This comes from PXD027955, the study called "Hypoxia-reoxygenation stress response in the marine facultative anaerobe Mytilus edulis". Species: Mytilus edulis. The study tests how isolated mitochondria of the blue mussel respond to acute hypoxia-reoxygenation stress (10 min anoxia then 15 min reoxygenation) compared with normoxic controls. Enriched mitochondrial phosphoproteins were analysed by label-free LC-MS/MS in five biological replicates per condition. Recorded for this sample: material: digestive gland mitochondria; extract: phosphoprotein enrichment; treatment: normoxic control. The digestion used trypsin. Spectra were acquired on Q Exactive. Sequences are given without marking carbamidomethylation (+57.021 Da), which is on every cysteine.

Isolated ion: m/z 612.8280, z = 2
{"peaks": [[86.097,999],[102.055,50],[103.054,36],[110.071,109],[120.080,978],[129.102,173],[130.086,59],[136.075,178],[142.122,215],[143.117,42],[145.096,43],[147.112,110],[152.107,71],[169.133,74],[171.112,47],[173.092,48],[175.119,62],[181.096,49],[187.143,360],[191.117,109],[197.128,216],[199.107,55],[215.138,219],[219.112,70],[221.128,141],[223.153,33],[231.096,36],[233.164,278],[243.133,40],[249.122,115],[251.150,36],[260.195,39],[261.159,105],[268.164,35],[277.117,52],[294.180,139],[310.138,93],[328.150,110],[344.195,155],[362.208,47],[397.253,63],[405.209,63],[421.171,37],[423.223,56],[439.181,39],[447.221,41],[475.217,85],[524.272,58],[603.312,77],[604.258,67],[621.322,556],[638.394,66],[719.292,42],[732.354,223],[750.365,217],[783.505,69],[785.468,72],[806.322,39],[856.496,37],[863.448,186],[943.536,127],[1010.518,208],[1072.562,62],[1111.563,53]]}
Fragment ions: 147.11 y1 +K, 294.18 y2 +F, 423.22 y3 +E, 524.27 y4 +T, 621.32 y5 +P, 750.37 y6 +E, 863.45 y7 +I, 1010.52 y8 +F, 1111.56 y9 +T, 215.14 b2 +LT, 362.21 b3 +F, 129.10 y1-H2O, 130.09 y1-NH3, 405.21 y3-H2O, 603.31 y5-H2O, 732.35 y6-H2O, 197.13 b2-H2O, 344.20 b3-H2O, 187.14 a2, 171.11 PT-CO internal, 181.10 PT-H2O internal, 199.11 PT internal, 221.13 TF-CO internal, 231.10 TE internal, 233.16 FI-CO internal, 243.13 IE internal, 249.12 TF internal, 261.16 FI internal, 277.12 EF internal, 310.14 EPT-H2O internal, 328.15 EPT internal, 475.22 PTEF internal, 86.10 imm L/I, 102.06 imm E, 120.08 imm F
Top hit: LTFIEPTEFK (high, 99%)
Formula: C59H89N11O17; Theoretical neutral mass: 1223.6438 Da; Precursor error: -1.9 ppm; Matched intensity: 77%; Cleavages seen: 9 of 9; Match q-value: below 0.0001; From protein: CPD (MEDL_19224, A0A8S3RAL8); Residues: 312-321; Taxon: Mytilus edulis; Precursor neutral mass: 1223.641 Da